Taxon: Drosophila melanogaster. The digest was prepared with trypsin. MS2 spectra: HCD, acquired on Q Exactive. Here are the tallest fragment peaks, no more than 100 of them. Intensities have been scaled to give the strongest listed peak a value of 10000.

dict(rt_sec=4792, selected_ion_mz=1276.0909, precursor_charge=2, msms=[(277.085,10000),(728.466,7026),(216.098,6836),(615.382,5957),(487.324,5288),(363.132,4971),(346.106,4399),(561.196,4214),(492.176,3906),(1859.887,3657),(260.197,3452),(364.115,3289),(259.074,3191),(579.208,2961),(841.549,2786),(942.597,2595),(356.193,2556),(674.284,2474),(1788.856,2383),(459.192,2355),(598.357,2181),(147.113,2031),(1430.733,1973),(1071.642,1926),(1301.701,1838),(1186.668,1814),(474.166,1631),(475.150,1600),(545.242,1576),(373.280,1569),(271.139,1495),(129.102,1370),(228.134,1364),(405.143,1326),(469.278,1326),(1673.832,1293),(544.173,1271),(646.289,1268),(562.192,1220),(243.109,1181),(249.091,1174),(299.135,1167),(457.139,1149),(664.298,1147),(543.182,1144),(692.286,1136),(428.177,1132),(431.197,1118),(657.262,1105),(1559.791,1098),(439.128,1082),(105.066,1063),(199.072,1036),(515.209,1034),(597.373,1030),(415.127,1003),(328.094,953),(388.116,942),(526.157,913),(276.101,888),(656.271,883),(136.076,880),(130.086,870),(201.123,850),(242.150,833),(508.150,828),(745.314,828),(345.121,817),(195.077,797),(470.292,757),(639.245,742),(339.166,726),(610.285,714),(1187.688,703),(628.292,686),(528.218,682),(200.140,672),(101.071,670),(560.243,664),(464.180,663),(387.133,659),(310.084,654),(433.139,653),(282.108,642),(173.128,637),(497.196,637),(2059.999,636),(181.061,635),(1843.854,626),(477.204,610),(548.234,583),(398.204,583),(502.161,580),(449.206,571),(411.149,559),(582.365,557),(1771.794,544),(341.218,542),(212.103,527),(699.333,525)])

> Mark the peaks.
- 147.113: y1
- 260.197: y2
- 373.280: y3
- 487.324: y4
- 615.382: y5
- 728.466: y6
- 841.549: y7
- 942.597: y8
- 1071.642: y9
- 1186.668: y10
- 1301.701: y11
- 1430.733: y12
- 1559.791: y13
- 1673.832: y14
- 1788.856: y15
- 1859.887: y16
- 2059.999: y18
- 216.098: b2
- 363.132: b3
- 492.176: b4
- 579.208: b5
- 692.286: b6
- 129.102: y1-H2O
- 130.086: y1-NH3
- 470.292: y4-NH3
- 598.357: y5-NH3
- 199.072: b2-NH3
- 299.135: b3-CH4SO
- 345.121: b3-H2O
- 346.106: b3-NH3
- 428.177: b4-CH4SO
- 474.166: b4-H2O
- 475.150: b4-NH3
- 515.209: b5-CH4SO
- 561.196: b5-H2O
- 628.292: b6-CH4SO
- 674.284: b6-H2O
- 699.333: b7-CH4SO
- 745.314: b7-H2O
- 464.180: a4
- 664.298: a6
- 173.128: internal SI-CO
- 200.140: internal NI-CO
- 201.123: internal SI
- 228.134: internal NI
- 242.150: internal LQ
- 243.109: internal QN
- 249.091: internal M(+15.99)E-CO
- 259.074: internal M(+15.99)E-H2O
- 276.101: internal QM(+15.99)
- 277.085: internal M(+15.99)E
- 341.218: internal NIL
- 356.193: internal LQN
- 364.115: internal M(+15.99)ES
- 387.133: internal QM(+15.99)E-H2O
- 405.143: internal QM(+15.99)E
- 469.278: internal LLQN
- 477.204: internal M(+15.99)ESI
- 101.071: immonium Q

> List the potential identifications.
SQM(+15.99)ESIADNEEDDETLLQNILK, probability 0.99

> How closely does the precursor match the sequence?
Taking 1276.0894 as the calculated m/z, the error equals +1.2 ppm.